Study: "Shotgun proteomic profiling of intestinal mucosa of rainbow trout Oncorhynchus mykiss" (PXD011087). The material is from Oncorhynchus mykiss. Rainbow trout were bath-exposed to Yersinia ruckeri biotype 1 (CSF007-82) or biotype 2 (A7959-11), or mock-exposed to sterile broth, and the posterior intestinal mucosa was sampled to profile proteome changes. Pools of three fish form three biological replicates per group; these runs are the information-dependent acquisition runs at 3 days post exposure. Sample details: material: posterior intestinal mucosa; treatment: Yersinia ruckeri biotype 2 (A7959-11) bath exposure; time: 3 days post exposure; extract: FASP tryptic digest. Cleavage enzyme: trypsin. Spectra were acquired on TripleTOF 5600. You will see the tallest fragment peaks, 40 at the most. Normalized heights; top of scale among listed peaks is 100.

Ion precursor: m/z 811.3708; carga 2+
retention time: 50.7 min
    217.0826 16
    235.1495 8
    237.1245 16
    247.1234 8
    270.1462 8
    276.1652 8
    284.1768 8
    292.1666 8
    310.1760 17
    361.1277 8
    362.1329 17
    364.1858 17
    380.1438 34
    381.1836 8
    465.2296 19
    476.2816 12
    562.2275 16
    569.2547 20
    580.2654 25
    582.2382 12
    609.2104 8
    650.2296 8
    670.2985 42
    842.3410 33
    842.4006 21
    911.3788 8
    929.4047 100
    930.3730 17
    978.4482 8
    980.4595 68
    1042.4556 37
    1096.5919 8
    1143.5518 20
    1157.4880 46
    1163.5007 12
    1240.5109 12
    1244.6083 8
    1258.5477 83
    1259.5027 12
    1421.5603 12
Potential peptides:
  SLYTDISGDTSGDYK, 90%
Mods: none
Chemical formula: C69H104N16O29
Calculated monoisotopic mass: 1620.7155 Da
Mass error: +7.1 ppm
Residues the ladder does not order: S1-Y3, I6-S7, G8-D9, S11-D13, Y14-K15
What each peak is:
217.0826,int(TD)
292.1666,y2-H2O
310.1760,y2
362.1329,int(YTD-H2O)
364.1858,b3
380.1438,int(YTD)
465.2296,b4
569.2547,y5
580.2654,b5
670.2985,y6
842.3410,y8
911.3788,y9-H2O
1042.4556,y10
1157.4880,y11
1240.5109,y12-H2O
1258.5477,y12